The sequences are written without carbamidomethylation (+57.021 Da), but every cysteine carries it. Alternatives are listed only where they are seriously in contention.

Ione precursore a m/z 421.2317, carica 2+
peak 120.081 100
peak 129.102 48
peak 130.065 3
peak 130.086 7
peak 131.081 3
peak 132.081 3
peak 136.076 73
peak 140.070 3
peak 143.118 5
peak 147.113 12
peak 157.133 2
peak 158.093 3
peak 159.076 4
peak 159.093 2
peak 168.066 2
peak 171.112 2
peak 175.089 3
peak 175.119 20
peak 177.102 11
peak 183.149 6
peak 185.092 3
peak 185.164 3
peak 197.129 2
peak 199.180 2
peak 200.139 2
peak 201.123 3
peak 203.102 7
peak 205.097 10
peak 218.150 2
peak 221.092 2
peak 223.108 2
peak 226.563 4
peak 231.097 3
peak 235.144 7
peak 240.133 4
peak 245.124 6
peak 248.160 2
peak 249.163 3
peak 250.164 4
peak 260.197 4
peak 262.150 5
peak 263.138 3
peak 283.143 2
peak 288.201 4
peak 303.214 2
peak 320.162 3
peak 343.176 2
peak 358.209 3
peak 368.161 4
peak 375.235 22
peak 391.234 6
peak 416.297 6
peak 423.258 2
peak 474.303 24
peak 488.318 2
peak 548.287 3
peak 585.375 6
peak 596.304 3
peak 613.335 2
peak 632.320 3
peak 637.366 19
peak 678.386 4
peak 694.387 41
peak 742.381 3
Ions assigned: y1 +R at 175.119; y2 +S at 262.150; y3 +I at 375.235; y4 +V at 474.303; y5 +Y at 637.366; y6 +G at 694.387; b2 +FG at 205.097; b3 +Y at 368.161; y1-NH3 at 158.093; y2-NH3 at 245.124; y3-NH3 at 358.209; a2 at 177.102; internal-IS at 201.123; internal-GY at 221.092; internal-YV-CO at 235.144; internal-YV at 263.138; internal-GYV at 320.162; F immonium at 120.081; Y immonium at 136.076
Suggested sequence: FGYVISR (firm)
Theoretical neutral mass: 840.4494 Da
Precursor error: -0.6 ppm
Backbone bonds with an ion: 6 of 6
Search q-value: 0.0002

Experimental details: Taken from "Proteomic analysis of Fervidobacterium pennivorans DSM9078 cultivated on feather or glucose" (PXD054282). Species sampled: Fervidobacterium pennivorans DSM 9078. The sample: strain: DSM 9078; genome: CP003260. Cleaved with trypsin. Run on Orbitrap Exploris 480.